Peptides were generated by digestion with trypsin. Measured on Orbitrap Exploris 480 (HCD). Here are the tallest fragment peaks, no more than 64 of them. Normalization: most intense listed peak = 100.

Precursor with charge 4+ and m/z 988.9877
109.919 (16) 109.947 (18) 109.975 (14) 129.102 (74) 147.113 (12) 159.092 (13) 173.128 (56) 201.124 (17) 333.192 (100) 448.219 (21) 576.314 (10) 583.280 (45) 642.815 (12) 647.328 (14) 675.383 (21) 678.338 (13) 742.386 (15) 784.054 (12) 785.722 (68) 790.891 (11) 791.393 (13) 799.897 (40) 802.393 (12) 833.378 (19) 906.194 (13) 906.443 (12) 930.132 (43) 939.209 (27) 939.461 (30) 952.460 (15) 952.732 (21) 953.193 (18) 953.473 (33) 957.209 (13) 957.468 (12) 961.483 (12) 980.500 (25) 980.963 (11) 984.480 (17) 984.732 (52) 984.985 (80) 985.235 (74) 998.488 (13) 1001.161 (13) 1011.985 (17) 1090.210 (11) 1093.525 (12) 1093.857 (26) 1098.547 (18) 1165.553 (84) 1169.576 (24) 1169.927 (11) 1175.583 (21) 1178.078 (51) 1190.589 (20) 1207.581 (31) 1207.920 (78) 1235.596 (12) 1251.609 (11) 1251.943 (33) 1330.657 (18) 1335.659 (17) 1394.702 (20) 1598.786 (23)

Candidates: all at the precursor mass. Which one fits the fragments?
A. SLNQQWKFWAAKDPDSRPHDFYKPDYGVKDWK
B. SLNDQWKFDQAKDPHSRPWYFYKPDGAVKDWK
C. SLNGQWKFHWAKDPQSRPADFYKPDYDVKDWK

The answer is C. How many b and y ions does each candidate match? 13 for A, 9 for B and 29 for C.

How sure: high, 99%
What each peak is: y1-18 (129.10), y1 (147.11), imm(W) (159.09), a2 (173.13), b2 (201.12), y2 (333.19), y3 (448.22), y4 (576.31), y9^2 (583.28), b10^2 (642.82), y10^2 (647.33), y5 (675.38), b11^2 (678.34), b12^2 (742.39), b20^3 (784.05), y19^3 (785.72), b13-18^2 (790.89), b13-18^2 isotope (791.39), b13^2 (799.90), y12^2 (802.39), b23^3 (930.13), y23^3 (952.46), y7 (953.47), b8 (961.48), parent-18^4 (984.48), parent-17^4 (984.73), parent-17^4 isotope (984.99), parent-17^4 2nd isotope (985.24), b27^3 (1093.53), b27^3 isotope (1093.86), b9 (1098.55), y9 (1165.55), b20^2 (1175.58), y19^2 (1178.08), b30^3 (1207.58), b30^3 isotope (1207.92), y20^2 (1235.60), y30^3 (1251.61), y30^3 isotope (1251.94), b23^2 (1394.70), b13 (1598.79)